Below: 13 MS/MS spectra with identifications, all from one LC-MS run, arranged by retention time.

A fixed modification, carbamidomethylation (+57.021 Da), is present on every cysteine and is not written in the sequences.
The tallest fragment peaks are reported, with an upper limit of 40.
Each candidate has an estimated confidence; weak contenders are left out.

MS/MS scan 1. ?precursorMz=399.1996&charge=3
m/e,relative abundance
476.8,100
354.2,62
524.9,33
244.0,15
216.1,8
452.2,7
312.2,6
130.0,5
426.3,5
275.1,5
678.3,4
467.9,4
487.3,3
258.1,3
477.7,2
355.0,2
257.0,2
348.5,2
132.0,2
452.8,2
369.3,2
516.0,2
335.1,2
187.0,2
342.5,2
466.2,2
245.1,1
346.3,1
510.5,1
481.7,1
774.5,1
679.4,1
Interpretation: GWTNIHPDQK [0.99]
Mods: none
Cleavages seen: 6 of 9
Ions assigned: 275.1 y2, 487.3 y4, 369.3 y6++, 426.3 y7++, 476.8 y8++, 244.0 b2, 524.9 b9++, 130.0 y1-NH3, 257.0 y2-H2O, 258.1 y2-NH3, 467.9 y8-H2O++, 452.2 b8-H2O++, 216.1 a2

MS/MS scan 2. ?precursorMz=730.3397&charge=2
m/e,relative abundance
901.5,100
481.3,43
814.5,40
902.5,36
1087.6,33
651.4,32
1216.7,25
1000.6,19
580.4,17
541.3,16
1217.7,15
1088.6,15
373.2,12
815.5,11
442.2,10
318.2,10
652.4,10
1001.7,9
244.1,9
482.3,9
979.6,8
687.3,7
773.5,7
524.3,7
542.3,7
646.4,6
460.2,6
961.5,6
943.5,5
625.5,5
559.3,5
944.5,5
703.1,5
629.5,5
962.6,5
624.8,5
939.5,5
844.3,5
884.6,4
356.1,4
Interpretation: NEESVSYAVYGNK [0.99]
Mods: none
Cleavages seen: 9 of 12
Ions assigned: 318.2 y3, 481.3 y4, 580.4 y5, 651.4 y6, 814.5 y7, 901.5 y8, 1000.6 y9, 1087.6 y10, 1216.7 y11, 244.1 b2, 373.2 b3, 460.2 b4, 559.3 b5, 646.4 b6, 979.6 b9, 884.6 y8-NH3, 356.1 b3-NH3, 442.2 b4-H2O, 541.3 b5-H2O, 961.5 b9-H2O, 482.3 y4 M+1, 652.4 y6 M+1, 815.5 y7 M+1, 902.5 y8 M+1, 1001.7 y9 M+1, 1088.6 y10 M+1, 1217.7 y11 M+1

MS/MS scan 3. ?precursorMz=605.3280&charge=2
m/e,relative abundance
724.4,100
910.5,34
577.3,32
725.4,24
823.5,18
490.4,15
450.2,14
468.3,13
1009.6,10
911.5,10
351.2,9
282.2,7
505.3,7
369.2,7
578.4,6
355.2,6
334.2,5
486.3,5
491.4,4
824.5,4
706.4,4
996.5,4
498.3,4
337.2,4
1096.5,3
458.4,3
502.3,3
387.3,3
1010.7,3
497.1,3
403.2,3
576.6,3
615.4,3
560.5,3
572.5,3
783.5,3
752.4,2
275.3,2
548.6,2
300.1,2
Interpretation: LSVSVFSSQAGK [0.99]
Mods: none
Cleavages seen: 9 of 11
Ions assigned: 275.3 y3, 403.2 y4, 490.4 y5, 577.3 y6, 724.4 y7, 823.5 y8, 910.5 y9, 1009.6 y10, 505.3 y10++, 1096.5 y11, 300.1 b3, 387.3 b4, 486.3 b5, 706.4 y7-H2O, 282.2 b3-H2O, 369.2 b4-H2O, 468.3 b5-H2O, 615.4 b6-H2O, 458.4 a5, 491.4 y5 M+1, 578.4 y6 M+1, 725.4 y7 M+1, 824.5 y8 M+1, 911.5 y9 M+1, 1010.7 y10 M+1

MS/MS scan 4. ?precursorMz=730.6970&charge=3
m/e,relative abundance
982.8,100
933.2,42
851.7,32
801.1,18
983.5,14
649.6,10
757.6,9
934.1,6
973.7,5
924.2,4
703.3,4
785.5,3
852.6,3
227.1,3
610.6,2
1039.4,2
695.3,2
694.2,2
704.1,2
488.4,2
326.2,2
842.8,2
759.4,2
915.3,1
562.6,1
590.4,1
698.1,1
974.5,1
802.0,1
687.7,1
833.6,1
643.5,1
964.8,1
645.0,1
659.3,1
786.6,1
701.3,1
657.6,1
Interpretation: IIVYTSPDSTLQICGHEEK [0.90]
Mods: only the fixed ones
Cleavages seen: 6 of 18
Ions assigned: 757.6 y13++, 801.1 y14++, 851.7 y15++, 933.2 y16++, 982.8 y17++, 1039.4 y18++, 227.1 b2, 983.5 y8-NH3, 973.7 y17-H2O++, 649.6 y17-H2O+++ or a6

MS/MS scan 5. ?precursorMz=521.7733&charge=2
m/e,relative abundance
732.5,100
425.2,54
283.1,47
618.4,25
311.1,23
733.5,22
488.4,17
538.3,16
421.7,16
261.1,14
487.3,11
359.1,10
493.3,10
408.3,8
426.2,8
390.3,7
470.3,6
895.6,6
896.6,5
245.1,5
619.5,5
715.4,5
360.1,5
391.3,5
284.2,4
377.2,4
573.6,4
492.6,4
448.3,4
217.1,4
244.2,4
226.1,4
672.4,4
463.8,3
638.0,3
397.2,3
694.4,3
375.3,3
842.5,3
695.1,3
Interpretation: FYNIPFNK [0.99]
Mods: none
Cleavages seen: 5 of 7
Ions assigned: 261.1 y2, 618.4 y5, 732.5 y6, 895.6 y7, 448.3 y7++, 311.1 b2, 425.2 b3, 538.3 b4, 244.2 y2-NH3, 390.3 y3-H2O, 487.3 y4-H2O, 488.4 y4-NH3, 715.4 y6-NH3, 283.1 a2, 397.2 a3, 426.2 b3 M+1, 619.5 y5 M+1, 733.5 y6 M+1

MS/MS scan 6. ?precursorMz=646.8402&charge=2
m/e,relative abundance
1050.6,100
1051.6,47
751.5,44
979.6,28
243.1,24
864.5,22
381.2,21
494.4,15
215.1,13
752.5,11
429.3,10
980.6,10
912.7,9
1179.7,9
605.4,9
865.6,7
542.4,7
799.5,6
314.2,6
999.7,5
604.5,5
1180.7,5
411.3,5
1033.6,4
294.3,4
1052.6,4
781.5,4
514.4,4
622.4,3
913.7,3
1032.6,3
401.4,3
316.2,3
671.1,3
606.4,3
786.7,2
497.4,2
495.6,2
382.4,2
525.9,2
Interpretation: IEADLEQLSFK [0.99]
Mods: none
Cleavages seen: 9 of 10
Ions assigned: 294.3 y2, 381.2 y3, 494.4 y4, 622.4 y5, 751.5 y6, 864.5 y7, 979.6 y8, 1050.6 y9, 525.9 y9++, 1179.7 y10, 243.1 b2, 314.2 b3, 429.3 b4, 542.4 b5, 799.5 b7, 912.7 b8, 999.7 b9, 604.5 y5-H2O, 605.4 y5-NH3, 1032.6 y9-H2O, 1033.6 y9-NH3, 411.3 b4-H2O, 781.5 b7-H2O, 215.1 a2, 401.4 a4, 514.4 a5, 382.4 y3 M+1, 495.6 y4 M+1, 606.4 y5-NH3 M+1, 752.5 y6 M+1, 865.6 y7 M+1, 913.7 b8 M+1, 980.6 y8 M+1, 1051.6 y9 M+1, 1180.7 y10 M+1

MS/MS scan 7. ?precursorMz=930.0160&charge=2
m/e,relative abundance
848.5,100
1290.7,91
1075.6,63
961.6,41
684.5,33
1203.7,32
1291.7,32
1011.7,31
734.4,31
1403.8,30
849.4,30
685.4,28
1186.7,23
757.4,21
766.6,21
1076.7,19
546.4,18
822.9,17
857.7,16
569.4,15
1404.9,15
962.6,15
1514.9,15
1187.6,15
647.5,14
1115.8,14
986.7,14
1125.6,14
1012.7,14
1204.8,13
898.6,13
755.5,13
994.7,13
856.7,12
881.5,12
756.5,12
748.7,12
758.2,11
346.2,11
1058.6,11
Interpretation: TLLQLSQNINSTSLAQK [0.99]
Mods: none
Cleavages seen: 11 of 16
Ions assigned: 346.2 y3, 546.4 y5, 647.5 y6, 734.4 y7, 848.5 y8, 961.6 y9, 1075.6 y10, 1203.7 y11, 1290.7 y12, 1403.8 y13, 822.9 y15++, 569.4 b5, 898.6 b8, 1011.7 b9, 1125.6 b10, 1058.6 y10-NH3, 1186.7 y11-NH3, 1514.9 y14-NH3, 881.5 b8-NH3, 766.6 b7-H2O or y14++, 849.4 y8 M+1, 962.6 y9 M+1, 1012.7 b9 M+1, 1076.7 y10 M+1, 1187.6 y11-NH3 M+1, 1204.8 y11 M+1, 1291.7 y12 M+1, 1404.9 y13 M+1

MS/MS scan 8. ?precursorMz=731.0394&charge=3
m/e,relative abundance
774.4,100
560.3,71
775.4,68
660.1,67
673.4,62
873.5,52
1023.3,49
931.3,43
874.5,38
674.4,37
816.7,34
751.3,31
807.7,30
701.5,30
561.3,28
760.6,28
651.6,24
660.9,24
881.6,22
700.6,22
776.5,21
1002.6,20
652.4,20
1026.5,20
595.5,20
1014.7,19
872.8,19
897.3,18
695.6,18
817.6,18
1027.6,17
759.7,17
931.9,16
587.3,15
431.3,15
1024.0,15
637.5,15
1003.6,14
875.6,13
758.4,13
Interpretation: VTHVFNAQEYEVTLENGIK [0.99]
Mods: none
Cleavages seen: 8 of 18
Ions assigned: 431.3 y4, 560.3 y5, 673.4 y6, 774.4 y7, 873.5 y8, 1002.6 y9, 1026.5 b9, 595.5 b10++, 660.1 b11++, 816.7 b14++, 1023.3 b18++, 561.3 y5 M+1, 1003.6 y9 M+1

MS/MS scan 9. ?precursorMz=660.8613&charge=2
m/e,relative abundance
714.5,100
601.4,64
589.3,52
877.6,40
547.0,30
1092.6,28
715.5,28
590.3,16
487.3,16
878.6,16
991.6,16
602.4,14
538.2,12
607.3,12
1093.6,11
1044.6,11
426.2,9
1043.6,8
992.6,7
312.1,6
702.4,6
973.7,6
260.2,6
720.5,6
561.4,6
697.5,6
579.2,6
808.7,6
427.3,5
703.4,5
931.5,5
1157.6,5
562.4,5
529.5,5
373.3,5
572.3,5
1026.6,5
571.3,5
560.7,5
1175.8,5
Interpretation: EVTNYLNNLLK [0.99]
Mods: none
Cleavages seen: 8 of 10
Ions assigned: 260.2 y2, 373.3 y3, 487.3 y4, 601.4 y5, 714.5 y6, 877.6 y7, 991.6 y8, 1092.6 y9, 547.0 y9++, 607.3 b5, 720.5 b6, 697.5 y6-NH3, 973.7 y8-H2O, 312.1 b3-H2O, 426.2 b4-H2O, 589.3 b5-H2O, 702.4 b6-H2O, 931.5 b8-NH3, 1043.6 b9-H2O, 1044.6 b9-NH3, 1157.6 b10-NH3, 579.2 a5, 602.4 y5 M+1, 715.5 y6 M+1, 878.6 y7 M+1, 992.6 y8 M+1, 1093.6 y9 M+1

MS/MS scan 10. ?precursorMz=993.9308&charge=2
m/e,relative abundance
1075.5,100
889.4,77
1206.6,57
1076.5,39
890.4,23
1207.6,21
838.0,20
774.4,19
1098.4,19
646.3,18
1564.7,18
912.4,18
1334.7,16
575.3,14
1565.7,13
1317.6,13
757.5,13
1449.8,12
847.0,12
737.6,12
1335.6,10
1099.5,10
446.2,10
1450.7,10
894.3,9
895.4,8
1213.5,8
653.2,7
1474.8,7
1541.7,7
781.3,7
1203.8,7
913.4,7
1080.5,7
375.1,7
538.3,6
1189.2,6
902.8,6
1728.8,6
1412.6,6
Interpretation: FFQDDQMWDQAEADLK [0.99]
Mods: none
Cleavages seen: 12 of 15
Ions assigned: 375.1 y3, 446.2 y4, 575.3 y5, 646.3 y6, 774.4 y7, 889.4 y8, 1075.5 y9, 1206.6 y10, 1334.7 y11, 1449.8 y12, 1564.7 y13, 847.0 y14++, 653.2 b5, 781.3 b6, 912.4 b7, 1098.4 b8, 1213.5 b9, 1412.6 b11, 1541.7 b12, 757.5 y7-NH3, 1317.6 y11-NH3, 838.0 y14-H2O++, 894.3 b7-H2O, 1080.5 b8-H2O, 890.4 y8 M+1, 913.4 b7 M+1, 1076.5 y9 M+1, 1099.5 b8 M+1, 1207.6 y10 M+1, 1335.6 y11 M+1, 1450.7 y12 M+1, 1565.7 y13 M+1

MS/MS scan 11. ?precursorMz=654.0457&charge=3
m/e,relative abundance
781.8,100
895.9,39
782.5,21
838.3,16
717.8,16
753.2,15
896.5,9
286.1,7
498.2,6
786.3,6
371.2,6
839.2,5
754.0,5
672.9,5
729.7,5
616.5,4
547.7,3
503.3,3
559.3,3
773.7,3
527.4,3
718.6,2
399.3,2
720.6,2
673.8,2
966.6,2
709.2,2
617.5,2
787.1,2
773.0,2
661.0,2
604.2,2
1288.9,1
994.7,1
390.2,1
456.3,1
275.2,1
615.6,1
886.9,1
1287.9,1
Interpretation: GLDIGAINLVHQIILDQK [0.99]
Mods: none
Cleavages seen: 10 of 17
Ions assigned: 503.3 y4, 498.2 y8++, 547.7 y9++, 717.8 y12++, 753.2 y13++, 781.8 y14++, 838.3 y15++, 559.3 y15+++, 895.9 y16++, 286.1 b3, 399.3 b4, 456.3 b5, 527.4 b6, 966.6 b10, 672.9 b13++, 786.3 b15++, 720.6 b14-H2O++, 371.2 a4

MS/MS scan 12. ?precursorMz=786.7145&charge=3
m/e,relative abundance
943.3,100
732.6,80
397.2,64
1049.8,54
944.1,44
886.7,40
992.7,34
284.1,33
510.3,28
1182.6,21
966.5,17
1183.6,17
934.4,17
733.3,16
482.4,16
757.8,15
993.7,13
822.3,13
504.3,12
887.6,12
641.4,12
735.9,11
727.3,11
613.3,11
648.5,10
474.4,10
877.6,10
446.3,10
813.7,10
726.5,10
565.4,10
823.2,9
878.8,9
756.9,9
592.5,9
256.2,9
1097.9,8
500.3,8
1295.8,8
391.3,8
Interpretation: YPNVIEEFAISEDHFVYGTK [0.99]
Mods: none
Cleavages seen: 10 of 19
Ions assigned: 284.1 y5++, 966.5 y8, 1182.6 y10, 1295.8 y11, 648.5 y11++, 757.8 y13++, 822.3 y14++, 886.7 y15++, 943.3 y16++, 1049.8 y18++, 732.6 y19+++, 474.4 b4, 877.6 y15-H2O++, 446.3 a4, 992.7 y17++ or b8, 1183.6 y10 M+1

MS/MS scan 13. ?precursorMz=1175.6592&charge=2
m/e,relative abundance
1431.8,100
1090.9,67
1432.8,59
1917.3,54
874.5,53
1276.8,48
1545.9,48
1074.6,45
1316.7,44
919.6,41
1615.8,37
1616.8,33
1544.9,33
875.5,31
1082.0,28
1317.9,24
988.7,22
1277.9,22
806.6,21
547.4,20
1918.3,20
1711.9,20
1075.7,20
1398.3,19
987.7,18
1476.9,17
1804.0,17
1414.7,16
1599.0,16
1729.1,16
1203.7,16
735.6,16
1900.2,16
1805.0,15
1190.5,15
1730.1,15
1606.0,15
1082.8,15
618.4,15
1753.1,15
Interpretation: AVPLLQIALDNQSIQQAIESAK [0.90]
Mods: none
Cleavages seen: 12 of 21
Ions assigned: 547.4 y5, 618.4 y6, 874.5 y8, 987.7 y9, 1074.6 y10, 1316.7 y12, 1431.8 y13, 1544.9 y14, 1615.8 y15, 1729.1 y16, 1090.9 y20++, 735.6 b7, 806.6 b8, 919.6 b9, 1276.8 b12, 1476.9 b14, 1804.0 b17, 1917.3 b18, 1414.7 y13-NH3, 1711.9 y16-NH3, 1900.2 b18-NH3, 875.5 y8 M+1, 1075.7 y10 M+1, 1277.9 b12 M+1, 1432.8 y13 M+1, 1616.8 y15 M+1, 1730.1 y16 M+1, 1805.0 b17 M+1, 1918.3 b18 M+1

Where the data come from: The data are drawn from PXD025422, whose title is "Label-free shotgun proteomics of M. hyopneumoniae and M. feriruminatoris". Organisms in this study: Mesomycoplasma hyopneumoniae 232 and Mycoplasma feriruminatoris. Whole-proteome label-free shotgun comparison of a slow-growing mycoplasma (M. hyopneumoniae) and a fast-growing one (M. feriruminatoris) to study proteome features linked to growth rate. Cells of each species were grown in their own medium, lysed with urea or SDS buffer, with two biological replicates per condition and species. Sample conditions: strain: 232; material: cells; medium: Hayflick medium without glucose with 0.5% sodium pyruvate; time: 48 h growth. Proteins were proteolysed with trypsin. Instrument and fragmentation method: LTQ Orbitrap Velos, CID. Low-resolution MS/MS; allow 0.5 m/z on fragment masses.